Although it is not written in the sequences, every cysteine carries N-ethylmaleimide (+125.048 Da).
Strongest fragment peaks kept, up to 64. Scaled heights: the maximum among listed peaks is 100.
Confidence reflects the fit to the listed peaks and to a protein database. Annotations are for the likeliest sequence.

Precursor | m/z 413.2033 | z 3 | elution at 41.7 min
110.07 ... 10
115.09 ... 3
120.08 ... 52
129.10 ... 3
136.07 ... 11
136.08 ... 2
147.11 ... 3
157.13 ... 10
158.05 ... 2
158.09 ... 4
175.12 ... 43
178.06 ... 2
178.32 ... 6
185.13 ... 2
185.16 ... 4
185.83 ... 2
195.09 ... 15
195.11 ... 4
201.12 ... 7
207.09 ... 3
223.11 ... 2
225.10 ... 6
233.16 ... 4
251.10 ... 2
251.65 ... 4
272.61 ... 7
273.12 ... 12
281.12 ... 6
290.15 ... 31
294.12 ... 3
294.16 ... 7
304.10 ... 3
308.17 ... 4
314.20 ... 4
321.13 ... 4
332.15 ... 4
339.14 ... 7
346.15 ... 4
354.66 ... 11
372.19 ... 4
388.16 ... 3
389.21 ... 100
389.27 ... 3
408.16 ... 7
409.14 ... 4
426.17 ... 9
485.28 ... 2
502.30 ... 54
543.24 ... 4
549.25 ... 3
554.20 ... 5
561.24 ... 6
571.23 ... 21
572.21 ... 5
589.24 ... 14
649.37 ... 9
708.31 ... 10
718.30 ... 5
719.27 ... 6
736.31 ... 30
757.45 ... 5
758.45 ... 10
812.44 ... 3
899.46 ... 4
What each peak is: [(389.21, "y_3"), (502.30, "y_4"), (120.08, "immonium F"), (175.12, "y_1"), (290.15, "y_2"), (736.31, "b_6"), (571.23, "b_5-H2O"), (589.24, "b_5"), (273.12, "y_2-NH3"), (136.07, "immonium Y"), (708.31, "a_6"), (110.07, "immonium H"), (426.17, "b_4"), (649.37, "y_5"), (339.14, "b_3"), (408.16, "b_4-H2O"), (225.10, "int SH"), (561.24, "a_5"), (719.27, "b_6-NH3"), (572.21, "b_5-NH3"), (718.30, "b_6-H2O"), (409.14, "b_4-NH3"), (158.09, "y_1-NH3"), (195.11, "y_3(2+)"), (321.13, "b_3-H2O"), (899.46, "y_7"), (372.19, "y_3-NH3"), (251.65, "y_4(2+)"), (812.44, "y_6"), (388.16, "int HSY"), (207.09, "int SH-H2O"), (485.28, "y_4-NH3")]
Candidate peptides: {"NSHSYFLVDR": "99%"}
Mods: none | Elemental formula: C55H80N16O17 | Monoisotopic mass: 1236.5887 Da | Precursor neutral mass: 1236.588 Da

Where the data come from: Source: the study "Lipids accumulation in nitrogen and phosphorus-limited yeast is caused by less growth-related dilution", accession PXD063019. Organisms in this study: Yarrowia lipolytica and Rhodotorula toruloides. Experimental condition: strain: IFO0880; material: cells; method: label-free data-dependent acquisition, Orbitrap Fusion Lumos. The sample was digested using trypsin. Fragmentation = HCD.